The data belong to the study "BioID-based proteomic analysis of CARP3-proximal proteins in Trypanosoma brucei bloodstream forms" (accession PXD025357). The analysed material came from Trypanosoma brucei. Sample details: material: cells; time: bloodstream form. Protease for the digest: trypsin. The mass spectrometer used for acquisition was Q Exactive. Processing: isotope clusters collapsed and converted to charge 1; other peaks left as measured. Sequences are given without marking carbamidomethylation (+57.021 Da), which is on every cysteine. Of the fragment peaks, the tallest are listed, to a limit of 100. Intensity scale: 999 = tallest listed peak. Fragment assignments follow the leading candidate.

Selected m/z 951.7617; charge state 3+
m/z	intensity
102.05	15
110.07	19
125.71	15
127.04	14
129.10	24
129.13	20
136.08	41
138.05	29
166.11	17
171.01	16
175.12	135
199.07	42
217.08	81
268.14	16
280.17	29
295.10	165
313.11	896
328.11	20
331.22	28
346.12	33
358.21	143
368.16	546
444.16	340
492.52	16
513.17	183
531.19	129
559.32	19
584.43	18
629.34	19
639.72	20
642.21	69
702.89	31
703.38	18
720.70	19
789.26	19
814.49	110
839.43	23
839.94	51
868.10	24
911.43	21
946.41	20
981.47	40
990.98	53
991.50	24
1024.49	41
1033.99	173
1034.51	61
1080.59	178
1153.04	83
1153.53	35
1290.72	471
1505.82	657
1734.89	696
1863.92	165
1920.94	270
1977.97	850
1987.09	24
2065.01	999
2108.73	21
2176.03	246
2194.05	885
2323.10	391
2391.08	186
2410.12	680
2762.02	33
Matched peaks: 175.12 [y1], 331.22 [y2], 166.11 [y2 2+], 280.17 [y4 2+], 358.21 [y6 2+], 814.49 [y7], 1080.59 [y9], 1290.72 [y11], 702.89 [y12 2+], 1505.82 [y13], 1734.89 [y16], 1863.92 [y17], 1920.94 [y18], 1977.97 [y19], 2065.01 [y20], 2194.05 [y21], 2323.10 [y22], 2410.12 [y23], 199.07 [b2], 313.11 [b3], 444.16 [b4], 531.19 [b5], 1024.49 [y20-NH3 2+], 2176.03 [y21-H2O], 1153.04 [y22-H2O 2+], 1153.53 [y22-NH3 2+], 295.10 [b3-H2O], 513.17 [b5-H2O], 642.21 [b6-H2O], 217.08 [internal SE], 328.11 [internal SEE-H2O], 346.12 [internal SEE], 102.05 [E immonium], 110.07 [H immonium]
Ranking:
  (pyro)-QSNMSEESGGEGGDTNPLEHVGVVERR	99%
Monoisotopic mass: 2852.2631 Da | Share of listed intensity explained: 85% | Bonds covered: 19 of 26 | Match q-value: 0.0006 | From protein: Sodium stibogluconate resistance protein (Tb07.27E10.660, Q57ZF5) | Position in protein: 168-194